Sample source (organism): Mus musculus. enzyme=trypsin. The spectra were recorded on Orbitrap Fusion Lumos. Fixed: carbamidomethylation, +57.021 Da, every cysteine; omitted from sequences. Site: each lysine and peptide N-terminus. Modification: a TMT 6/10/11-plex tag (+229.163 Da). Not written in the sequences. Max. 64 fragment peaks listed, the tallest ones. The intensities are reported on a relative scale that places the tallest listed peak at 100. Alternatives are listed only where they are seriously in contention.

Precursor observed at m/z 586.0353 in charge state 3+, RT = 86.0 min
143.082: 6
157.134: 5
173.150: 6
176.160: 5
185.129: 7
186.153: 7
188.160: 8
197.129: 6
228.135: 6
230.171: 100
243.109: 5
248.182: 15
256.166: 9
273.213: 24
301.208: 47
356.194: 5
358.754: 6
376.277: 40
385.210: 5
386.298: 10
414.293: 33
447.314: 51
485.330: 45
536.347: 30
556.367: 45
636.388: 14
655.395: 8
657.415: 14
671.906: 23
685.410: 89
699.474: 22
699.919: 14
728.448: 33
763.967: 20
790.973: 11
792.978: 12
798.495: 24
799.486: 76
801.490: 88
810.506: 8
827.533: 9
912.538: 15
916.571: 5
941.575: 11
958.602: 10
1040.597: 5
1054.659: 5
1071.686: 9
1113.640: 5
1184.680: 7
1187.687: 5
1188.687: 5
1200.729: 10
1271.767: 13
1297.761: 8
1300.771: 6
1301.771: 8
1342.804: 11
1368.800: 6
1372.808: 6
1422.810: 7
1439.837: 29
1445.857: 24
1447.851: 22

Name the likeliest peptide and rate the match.
ALAAELNQLRAK
Reliability: 0.99

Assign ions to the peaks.
143.082 = internal AA | 157.134 = internal LA-CO | 185.129 = internal LA | 228.135 = internal LN | 230.171 = whole tag | 243.109 = internal NQ | 256.166 = internal LAA | 273.213 = a1 | 301.208 = b1 | 356.194 = internal LNQ | 358.754 = y4(2+) | 376.277 = y1 | 385.210 = internal LAAE | 386.298 = a2 | 414.293 = b2 | 447.314 = y2 | 485.330 = b3 | 536.347 = y7(2+) | 556.367 = b4 | 636.388 = y9(2+) | 655.395 = b10(2+) | 657.415 = a5 | 671.906 = y10(2+) | 685.410 = b5 | 699.474 = y4-NH3 | 728.448 = y11(2+) | 798.495 = b6 | 827.533 = y5-NH3 | 912.538 = b7 | 941.575 = y6-NH3 | 958.602 = y6 | 1040.597 = b8 | 1054.659 = y7-NH3 | 1071.686 = y7 | 1200.729 = y8 | 1271.767 = y9 | 1342.804 = y10

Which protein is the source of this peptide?
Glial fibrillary acidic protein (Gfap, P03995), residues 93 to 104.